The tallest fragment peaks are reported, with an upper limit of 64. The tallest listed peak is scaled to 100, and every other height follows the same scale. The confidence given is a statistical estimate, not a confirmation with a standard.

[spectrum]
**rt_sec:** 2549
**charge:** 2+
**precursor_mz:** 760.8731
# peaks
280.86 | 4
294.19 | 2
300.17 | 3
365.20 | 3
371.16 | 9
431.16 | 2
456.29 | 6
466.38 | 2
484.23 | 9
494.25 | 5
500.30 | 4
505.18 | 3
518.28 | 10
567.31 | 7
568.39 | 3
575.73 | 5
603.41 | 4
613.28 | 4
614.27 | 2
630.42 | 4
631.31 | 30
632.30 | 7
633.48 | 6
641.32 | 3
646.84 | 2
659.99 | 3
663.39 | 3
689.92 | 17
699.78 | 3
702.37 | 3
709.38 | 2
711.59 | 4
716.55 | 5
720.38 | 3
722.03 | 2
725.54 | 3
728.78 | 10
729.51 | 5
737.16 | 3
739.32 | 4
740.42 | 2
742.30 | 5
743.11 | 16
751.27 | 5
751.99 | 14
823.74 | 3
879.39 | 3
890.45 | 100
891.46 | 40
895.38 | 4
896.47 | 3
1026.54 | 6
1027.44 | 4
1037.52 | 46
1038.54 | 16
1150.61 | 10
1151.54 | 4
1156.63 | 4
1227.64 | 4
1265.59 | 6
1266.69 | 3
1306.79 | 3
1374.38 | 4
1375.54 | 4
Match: AALDIM[Oxidation]PNNAEAFK
Estimated probability: 99%
Lower-ranked matches: none
Elemental formula: C66H105N17O22S
Calculated monoisotopic mass: 1519.7341 Da
Bond coverage: 8 of 13
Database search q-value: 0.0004
Precursor neutral mass: 1519.732 Da
Residues the ladder does not order: P7-A10, F13-K14
Fragment ions: 294.19 y2, 365.20 y3, 371.16 b4, 456.29 a5, 466.38 b5-H2O, 484.23 b5, 494.25 y4, 603.41 a6, 613.28 b6-H2O, 614.27 b6-H2O isotope, 631.31 b6, 632.30 b6 isotope, 689.92 y12++, 751.99 prec-H2O++, 890.45 y8, 891.46 y8 isotope, 1037.52 y9, 1038.54 y9 isotope, 1150.61 y10, 1151.54 y10 isotope, 1156.63 b11, 1227.64 b12, 1265.59 y11, 1266.69 y11 isotope

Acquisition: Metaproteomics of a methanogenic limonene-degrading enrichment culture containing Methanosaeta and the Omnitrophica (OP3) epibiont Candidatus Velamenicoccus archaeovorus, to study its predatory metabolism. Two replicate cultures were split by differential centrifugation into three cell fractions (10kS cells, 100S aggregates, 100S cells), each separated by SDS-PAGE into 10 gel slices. Differential ultracentrifugation (10 000 S and 100 S), protein extraction, SDS-PAGE with 10 slices per lane, in-gel trypsin digestion, C18 ZipTip cleanup, Easy-nLC II nano-HPLC with LTQ Orbitrap Velos MS/MS. Conditions of this sample: run type: fraction series; organism: Methanosaeta and Candidatus Velamenicoccus archaeovorus (enrichment culture); material: cells; medium: methanogenic medium with limonene as carbon source; fraction: gel slice 01. Digestion enzyme: trypsin. Acquired on LTQ Orbitrap Velos with CID. Fragments were measured at unit resolution, so match them within 0.5 m/z.